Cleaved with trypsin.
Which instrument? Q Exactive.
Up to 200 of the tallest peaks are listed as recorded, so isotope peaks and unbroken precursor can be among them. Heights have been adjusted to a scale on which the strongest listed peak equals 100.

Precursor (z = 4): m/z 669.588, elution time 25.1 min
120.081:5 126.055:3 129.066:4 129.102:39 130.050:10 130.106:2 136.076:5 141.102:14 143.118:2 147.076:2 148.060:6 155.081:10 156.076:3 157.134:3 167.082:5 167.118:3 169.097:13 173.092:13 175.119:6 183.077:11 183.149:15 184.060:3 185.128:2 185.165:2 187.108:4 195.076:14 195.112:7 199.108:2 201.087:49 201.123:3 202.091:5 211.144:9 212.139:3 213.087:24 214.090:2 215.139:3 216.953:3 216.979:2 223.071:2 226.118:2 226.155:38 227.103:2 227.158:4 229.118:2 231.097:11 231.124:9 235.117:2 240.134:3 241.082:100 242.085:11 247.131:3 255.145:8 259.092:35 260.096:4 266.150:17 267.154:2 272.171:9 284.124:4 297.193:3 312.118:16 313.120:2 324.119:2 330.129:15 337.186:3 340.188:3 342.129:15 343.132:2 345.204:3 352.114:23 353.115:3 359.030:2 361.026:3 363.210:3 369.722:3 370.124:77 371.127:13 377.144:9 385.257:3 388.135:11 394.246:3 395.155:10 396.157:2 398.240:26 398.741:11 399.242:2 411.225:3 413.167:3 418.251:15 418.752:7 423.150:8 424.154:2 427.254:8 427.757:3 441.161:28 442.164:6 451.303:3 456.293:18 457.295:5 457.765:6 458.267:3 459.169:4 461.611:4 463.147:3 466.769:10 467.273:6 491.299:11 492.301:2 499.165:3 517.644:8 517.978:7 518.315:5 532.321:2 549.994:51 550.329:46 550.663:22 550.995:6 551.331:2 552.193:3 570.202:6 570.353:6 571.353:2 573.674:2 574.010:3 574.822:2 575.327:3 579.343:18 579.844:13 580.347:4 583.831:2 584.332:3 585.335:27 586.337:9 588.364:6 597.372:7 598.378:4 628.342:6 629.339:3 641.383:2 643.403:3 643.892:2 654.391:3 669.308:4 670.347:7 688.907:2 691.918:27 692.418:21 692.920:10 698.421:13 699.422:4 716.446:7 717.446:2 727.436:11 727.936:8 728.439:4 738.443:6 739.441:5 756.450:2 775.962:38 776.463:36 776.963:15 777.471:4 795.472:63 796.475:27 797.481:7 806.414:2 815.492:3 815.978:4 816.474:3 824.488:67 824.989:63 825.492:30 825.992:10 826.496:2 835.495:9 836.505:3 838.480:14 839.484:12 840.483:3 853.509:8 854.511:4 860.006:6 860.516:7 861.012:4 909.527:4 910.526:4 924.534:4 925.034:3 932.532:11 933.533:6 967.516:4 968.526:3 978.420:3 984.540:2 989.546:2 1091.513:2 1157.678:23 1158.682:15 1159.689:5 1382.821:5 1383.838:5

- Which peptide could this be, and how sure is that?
  [Gln->pyro-Glu]-QEEAEEEEAPPAPKPKHPLEALPR [high, 99%]

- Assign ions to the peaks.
  141.102: AP-28 internal; 157.134: AL-28 internal; 167.118: PP-28 internal; 169.097: AP internal; 173.092: EA-28 internal; 175.119: y1; 183.077: EA-18 internal; 183.149: PL-28 internal; 185.128: AL internal; 195.112: PP internal; 201.087: EA internal; 202.091: EA internal+i; 211.144: PL internal; 213.087: a2; 214.090: a2+i; 223.071: b2-18; 226.155: PK internal; 227.158: PK internal+i; 231.097: EE-28 internal; 235.117: HP internal; 241.082: b2; 242.085: b2+i; 255.145: y2-17; 259.092: EE internal; 260.096: EE internal+i; 266.150: APP internal; 267.154: APP internal+i; 272.171: y2; 297.193: APK internal; 312.118: EEA-18 internal; 313.120: EEA-18 internal+i; 330.129: EEA internal; 337.186: APPA internal; 340.188: PLE internal; 342.129: a3; 343.132: a3+i; 352.114: b3-18; 353.115: b3-18+i; 370.124: b3; 371.127: b3+i; 385.257: y3; 388.135: EEE internal; 394.246: PAPK internal; 398.240: y7(2+); 398.741: y7(2+)+i; 399.242: y7(2+)+2i; 411.225: PLEA internal; 413.167: a4; 423.150: b4-18; 424.154: b4-18+i; 427.254: LEAL internal; 441.161: b4; 442.164: b4+i; 451.303: PKPK internal; 456.293: y4; 457.295: y4+i; 457.765: y8-18(2+); 458.267: y8-18(2+)+i; 459.169: EEAE internal; 461.611: y12(3+); 466.769: y8(2+); 467.273: y8(2+)+i; 491.299: PPAPK internal; 492.301: PPAPK internal+i; 517.644: y14(3+); 517.978: y14(3+)+i; 518.315: y14(3+)+2i; 549.994: y15(3+); 550.329: y15(3+)+i; 550.663: y15(3+)+2i; 550.995: y15(3+)+3i; 552.193: b5-18; 570.202: b5; 573.674: y16(3+); 574.010: y16(3+)+i; 579.343: y10(2+); 579.844: y10(2+)+i; 580.347: y10(2+)+2i; 585.335: y5; 586.337: y5+i; 588.364: PKPKH internal; 691.918: y12(2+); 692.418: y12(2+)+i; 692.920: y12(2+)+2i; 698.421: y6; 699.422: y6+i; 727.436: y13(2+); 727.936: y13(2+)+i; 728.439: y13(2+)+2i; 775.962: y14(2+); 776.463: y14(2+)+i; 776.963: y14(2+)+2i; 777.471: y14(2+)+3i; 795.472: y7; 796.475: y7+i; 797.481: y7+2i; 815.978: y15-17(2+); 816.474: y15-17(2+)+i; 824.488: y15(2+); 824.989: y15(2+)+i; 825.492: y15(2+)+2i; 825.992: y15(2+)+3i; 860.006: y16(2+); 924.534: y17(2+); 925.034: y17(2+)+i; 932.532: y8; 933.533: y8+i; 1157.678: y10; 1158.682: y10+i; 1159.689: y10+2i; 1382.821: y12

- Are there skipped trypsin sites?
  1; cleavage was missed after K16.

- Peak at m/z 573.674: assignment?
  The annotation at m/z 573.674 is y16(3+), which stands for the last 16 residues (APPAPKPKHPLEALPR), charge 3+.

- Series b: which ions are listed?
  b2, b3, b4 and b5.